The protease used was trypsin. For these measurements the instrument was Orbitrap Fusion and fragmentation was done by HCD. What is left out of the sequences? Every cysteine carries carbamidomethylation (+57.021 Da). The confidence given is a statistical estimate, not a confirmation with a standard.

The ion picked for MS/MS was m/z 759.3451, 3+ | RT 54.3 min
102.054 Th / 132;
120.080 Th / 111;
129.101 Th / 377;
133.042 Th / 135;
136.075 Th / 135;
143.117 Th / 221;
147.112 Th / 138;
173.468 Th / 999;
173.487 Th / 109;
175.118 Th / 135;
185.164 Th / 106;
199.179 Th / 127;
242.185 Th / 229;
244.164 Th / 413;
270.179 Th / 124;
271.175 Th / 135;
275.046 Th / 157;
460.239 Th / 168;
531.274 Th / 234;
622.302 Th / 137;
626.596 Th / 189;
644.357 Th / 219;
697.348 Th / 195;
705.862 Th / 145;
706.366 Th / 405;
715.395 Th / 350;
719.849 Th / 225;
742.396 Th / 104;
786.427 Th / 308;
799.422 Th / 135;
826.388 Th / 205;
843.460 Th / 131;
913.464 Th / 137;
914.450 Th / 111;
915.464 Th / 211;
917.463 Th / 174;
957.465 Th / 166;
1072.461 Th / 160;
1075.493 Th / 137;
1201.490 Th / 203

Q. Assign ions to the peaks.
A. [(147.11, "y1"), (244.16, "y2"), (460.24, "y4"), (531.27, "y5"), (644.36, "y6"), (715.40, "y7"), (786.43, "y8"), (915.46, "y9"), (1075.49, "y10"), (271.18, "b3"), (697.35, "b7"), (826.39, "b8"), (1072.46, "b10"), (1201.49, "b11"), (129.10, "y1-18"), (102.05, "Imm-E"), (133.04, "Imm-C(cam)")]

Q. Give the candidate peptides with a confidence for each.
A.
* KAAPAEEEMDECEAALASEPK (high, 90%)